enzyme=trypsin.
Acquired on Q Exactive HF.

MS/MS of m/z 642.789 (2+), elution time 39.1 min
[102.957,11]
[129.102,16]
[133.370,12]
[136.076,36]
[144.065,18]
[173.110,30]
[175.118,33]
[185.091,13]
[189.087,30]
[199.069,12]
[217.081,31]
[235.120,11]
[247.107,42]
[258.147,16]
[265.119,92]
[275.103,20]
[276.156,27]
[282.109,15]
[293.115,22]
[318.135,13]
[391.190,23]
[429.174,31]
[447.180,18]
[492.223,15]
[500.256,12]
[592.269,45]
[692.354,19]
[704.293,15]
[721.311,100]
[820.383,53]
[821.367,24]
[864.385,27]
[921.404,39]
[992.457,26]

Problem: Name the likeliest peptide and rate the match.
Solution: EYATVENSSER
Probability: 99%

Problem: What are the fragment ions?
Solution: {"721.311": "y6", "265.119": "a2", "820.383": "y7", "592.269": "y5", "136.076": "imm(Y)", "175.118": "y1", "217.081": "int(SE)", "189.087": "int(SE-CO)", "992.457": "y9", "391.190": "y3", "293.115": "b2", "275.103": "b2-H2O", "447.180": "b4-H2O", "704.293": "y6-NH3", "199.069": "int(SE-H2O)"}

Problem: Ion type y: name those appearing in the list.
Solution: y1, y3, y5, y6, y7 and y9.